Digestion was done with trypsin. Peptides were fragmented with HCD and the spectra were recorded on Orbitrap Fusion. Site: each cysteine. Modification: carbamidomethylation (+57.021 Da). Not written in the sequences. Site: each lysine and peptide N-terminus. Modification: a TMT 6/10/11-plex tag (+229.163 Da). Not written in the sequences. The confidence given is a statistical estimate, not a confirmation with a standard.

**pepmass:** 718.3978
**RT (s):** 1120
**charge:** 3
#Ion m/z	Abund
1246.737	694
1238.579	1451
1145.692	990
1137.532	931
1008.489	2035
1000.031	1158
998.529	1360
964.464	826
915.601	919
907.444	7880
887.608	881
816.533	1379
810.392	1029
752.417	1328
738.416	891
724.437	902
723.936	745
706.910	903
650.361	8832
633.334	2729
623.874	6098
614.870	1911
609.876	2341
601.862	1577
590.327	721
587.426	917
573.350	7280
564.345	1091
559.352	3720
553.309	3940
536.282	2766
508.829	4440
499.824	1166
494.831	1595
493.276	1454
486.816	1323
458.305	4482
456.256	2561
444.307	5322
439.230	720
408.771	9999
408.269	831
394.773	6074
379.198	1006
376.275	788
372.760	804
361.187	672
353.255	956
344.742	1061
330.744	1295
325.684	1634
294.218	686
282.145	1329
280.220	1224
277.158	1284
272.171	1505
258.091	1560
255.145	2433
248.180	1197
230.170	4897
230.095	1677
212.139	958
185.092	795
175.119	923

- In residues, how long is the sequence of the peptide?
  Peptide length = 15 residues.

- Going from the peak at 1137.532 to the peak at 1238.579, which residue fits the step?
  The observed gap, 101.047, agrees with the residue mass of threonine (T), 101.048.

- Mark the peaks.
  408.771 b3(2+), 650.361 y6, 907.444 y8, 573.350 b6(2+), 623.874 b7(2+), 230.170 cleaved tag, 458.305 b4(2+), 508.829 b5(2+), 553.309 y5, 536.282 y5-NH3, 633.334 y6-NH3, 456.256 y4, 255.145 y2-NH3, 1008.489 y9, 614.870 b7-H2O(2+), 230.095 internal-PC-CO, 325.684 y6(2+), 258.091 internal-PC, 272.171 y2, 1238.579 y11, 816.533 b3, 282.145 internal-PPS, 752.417 b9(2+), 277.158 y5(2+), 499.824 b5-H2O(2+), 564.345 b6-H2O(2+), 344.742 b2(2+), 810.392 y7, 379.198 internal-PPPS, 1145.692 b6, 1137.532 y10, 175.119 y1, 915.601 b4, 587.426 b1, 887.608 a4, 185.092 internal-PS, 439.230 y4-NH3, 1246.737 b7, 294.218 b1(2+)

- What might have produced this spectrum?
  KTQVTETPCPPPSPR, 99%

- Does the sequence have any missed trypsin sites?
  Yes, 1: after K1.

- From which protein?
  Kelch domain containing 4 (Klhdc4, D3ZU48), residues 139 to 153.